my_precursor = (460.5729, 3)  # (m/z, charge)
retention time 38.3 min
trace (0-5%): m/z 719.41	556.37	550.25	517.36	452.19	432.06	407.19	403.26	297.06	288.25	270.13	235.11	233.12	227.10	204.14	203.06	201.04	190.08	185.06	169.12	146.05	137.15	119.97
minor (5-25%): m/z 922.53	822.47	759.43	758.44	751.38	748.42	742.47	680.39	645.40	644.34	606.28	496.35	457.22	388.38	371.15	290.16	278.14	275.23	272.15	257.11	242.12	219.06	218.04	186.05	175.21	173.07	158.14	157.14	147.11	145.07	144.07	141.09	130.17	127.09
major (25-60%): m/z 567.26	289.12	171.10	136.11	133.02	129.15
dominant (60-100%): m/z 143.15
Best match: GLC[+57.0215]GAYNANAIKK
Assignment confidence: 0.99
PTMs: carbamidomethylation on C3; Elemental formula: C59H98N18O18S; Theoretical neutral mass: 1378.7027 Da; Precursor mass error: -4.2 ppm; Matched intensity: 37%; Bonds covered: 6 of 12; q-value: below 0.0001; Taxon: Prymnesium parvum; Measured neutral mass: 1378.697 Da
Fragment annotation: 129.15 = y1-H2O, 136.11 = immonium Y, 143.15 = a2, 147.11 = y1, 171.10 = b2, 275.23 = y2, 388.38 = y3, 556.37 = y5-NH3, 644.34 = y6, 758.44 = y7

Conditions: Sample from Prymnesium parvum. Bottom-up label-free proteomics of the haptophyte alga Prymnesium parvum strain 12B1, aimed at finding tryptic peptides that confirm expression of the putative giant PKZILLA polyketide synthase proteins. One cell pellet was digested and injected three times as technical replicates. Sample conditions: strain: 12B1; material: lyophilized cell pellet; extract: tryptic peptides (urea/SDS lysate). The sample was digested using trypsin. Instrument: Orbitrap Fusion; fragmentation: HCD. MS2 resolution: low (0.5 m/z tolerance).